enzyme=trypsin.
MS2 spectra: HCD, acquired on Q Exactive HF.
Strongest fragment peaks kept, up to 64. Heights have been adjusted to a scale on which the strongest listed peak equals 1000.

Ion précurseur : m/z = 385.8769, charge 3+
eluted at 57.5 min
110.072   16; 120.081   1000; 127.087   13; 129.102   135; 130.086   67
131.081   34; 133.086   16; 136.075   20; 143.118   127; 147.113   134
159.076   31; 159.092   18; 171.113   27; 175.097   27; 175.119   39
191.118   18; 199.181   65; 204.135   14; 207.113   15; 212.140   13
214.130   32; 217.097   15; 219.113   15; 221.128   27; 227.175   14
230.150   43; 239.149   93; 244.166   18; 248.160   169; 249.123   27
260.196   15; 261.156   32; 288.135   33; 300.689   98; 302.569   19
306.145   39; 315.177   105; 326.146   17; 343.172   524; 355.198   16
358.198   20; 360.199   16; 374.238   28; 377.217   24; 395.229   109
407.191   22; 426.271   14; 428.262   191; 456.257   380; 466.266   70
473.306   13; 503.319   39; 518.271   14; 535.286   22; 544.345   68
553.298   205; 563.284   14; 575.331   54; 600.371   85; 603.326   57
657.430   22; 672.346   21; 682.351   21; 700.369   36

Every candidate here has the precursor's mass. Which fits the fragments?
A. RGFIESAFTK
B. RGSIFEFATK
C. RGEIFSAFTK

C

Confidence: very high
Ion assignments:
y1	147.113
y2	248.160
y3	395.229
y4	466.266
y5	553.298
y6	700.369
b2	214.130
b3	343.172
b4	456.257
b5	603.326
y1-H2O	129.102
y1-NH3	130.086
y2-H2O	230.150
y3-H2O	377.217
y5-H2O	535.286
y6-H2O	682.351
b3-NH3	326.146
b6-H2O	672.346
a3	315.177
a4	428.262
a5	575.331
int. SA-CO	131.081
int. SA	159.076
int. AF-CO	191.118
int. AF	219.113
int. FT-CO	221.128
int. FT	249.123
int. FSA-H2O	288.135
int. FSA	306.145
int. SAFT	407.191
F immonium	120.081